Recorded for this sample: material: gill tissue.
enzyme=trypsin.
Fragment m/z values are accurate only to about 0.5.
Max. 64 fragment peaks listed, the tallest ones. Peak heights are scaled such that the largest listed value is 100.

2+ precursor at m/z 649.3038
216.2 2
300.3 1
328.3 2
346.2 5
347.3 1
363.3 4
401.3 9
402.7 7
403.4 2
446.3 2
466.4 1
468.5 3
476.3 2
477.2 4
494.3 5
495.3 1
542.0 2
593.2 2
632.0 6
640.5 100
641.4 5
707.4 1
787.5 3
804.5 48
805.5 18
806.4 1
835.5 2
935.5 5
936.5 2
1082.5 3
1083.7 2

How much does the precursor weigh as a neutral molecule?
1296.593 Da, from (m/z − 1.00728) × 2.

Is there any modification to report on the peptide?
None to report.

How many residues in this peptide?
Residues: 11.

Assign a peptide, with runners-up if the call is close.
QSFMPNFNQGK
Confidence: 0.99

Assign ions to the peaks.
b2 216.2; b3-NH3 346.2; b3 363.3; y7++ 402.7; y4 446.3; y8++ 468.5; b4-H2O 476.3; b4-NH3 477.2; b4 494.3; b4 iso1 495.3; p-H2O++ 640.5; y7-NH3 787.5; y7 804.5; y7 iso1 805.5; y8 935.5; y8 iso1 936.5; y9 1082.5; y9 iso1 1083.7

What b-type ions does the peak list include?
b2, b3 and b4.

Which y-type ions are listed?
y4, y7, y8 and y9.